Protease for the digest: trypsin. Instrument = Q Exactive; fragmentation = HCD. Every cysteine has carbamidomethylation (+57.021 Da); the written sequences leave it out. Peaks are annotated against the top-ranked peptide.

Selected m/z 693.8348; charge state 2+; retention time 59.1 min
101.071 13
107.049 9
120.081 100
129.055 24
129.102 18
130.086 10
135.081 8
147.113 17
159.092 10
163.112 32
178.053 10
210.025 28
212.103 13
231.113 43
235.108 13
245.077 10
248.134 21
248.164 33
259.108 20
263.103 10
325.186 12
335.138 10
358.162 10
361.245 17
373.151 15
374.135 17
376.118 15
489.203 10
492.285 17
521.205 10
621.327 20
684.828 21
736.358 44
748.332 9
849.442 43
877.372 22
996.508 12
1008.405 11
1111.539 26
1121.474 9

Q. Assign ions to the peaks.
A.
147.113 → y1+
248.164 → y2+
361.245 → y3+
492.285 → y4+
621.327 → y5+
736.358 → y6+
849.442 → y7+
996.508 → y8+
1111.539 → y9+
129.102 → y1-H2O+
130.086 → y1-NH3+
259.108 → b2-NH3+
373.151 → b3-H2O+
374.135 → b3-NH3+
521.205 → b4-NH3+
748.332 → b6-H2O+
877.372 → b7-H2O+
1008.405 → b8-H2O+
101.071 → a1+
684.828 → p-H2O++
235.108 → int FD-CO
245.077 → int DE
263.103 → int FD
358.162 → int LDE
376.118 → int DEM
489.203 → int LDEM
120.081 → imm. F

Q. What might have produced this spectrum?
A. QFDFLDEMLTK (very strong, 99%)

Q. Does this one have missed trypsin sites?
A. No, none.

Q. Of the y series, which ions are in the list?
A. y1, y2, y3, y4, y5, y6, y7, y8 and y9.